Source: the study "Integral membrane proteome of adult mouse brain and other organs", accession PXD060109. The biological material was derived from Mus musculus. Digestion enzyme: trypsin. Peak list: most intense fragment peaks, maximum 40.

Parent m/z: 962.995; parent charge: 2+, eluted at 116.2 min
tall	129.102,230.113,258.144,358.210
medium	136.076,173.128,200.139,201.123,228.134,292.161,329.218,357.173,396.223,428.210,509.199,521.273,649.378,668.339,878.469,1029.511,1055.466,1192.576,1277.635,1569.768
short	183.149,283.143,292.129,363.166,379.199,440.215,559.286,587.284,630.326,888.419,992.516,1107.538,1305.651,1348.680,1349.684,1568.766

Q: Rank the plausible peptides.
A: SLGVGYAAVDNPIFYKPN
ID confidence: very strong

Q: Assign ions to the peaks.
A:
230.11: y2
358.21: y3
521.27: y4
668.34: y5
878.47: y7
992.52: y8
1107.54: y9
1277.64: y11
1348.68: y12
1568.77: y14
201.12: b2
258.14: b3
396.22: b5-H2O
559.29: b6-H2O
630.33: b7-H2O
1029.51: b11-H2O
173.13: a2
292.13: internal GYA
357.17: internal AAVD
363.17: internal GYAA
440.22: internal DNPI
136.08: immonium Y
1349.68: y12 isotope
1569.77: y14 isotope

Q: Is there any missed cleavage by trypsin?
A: None.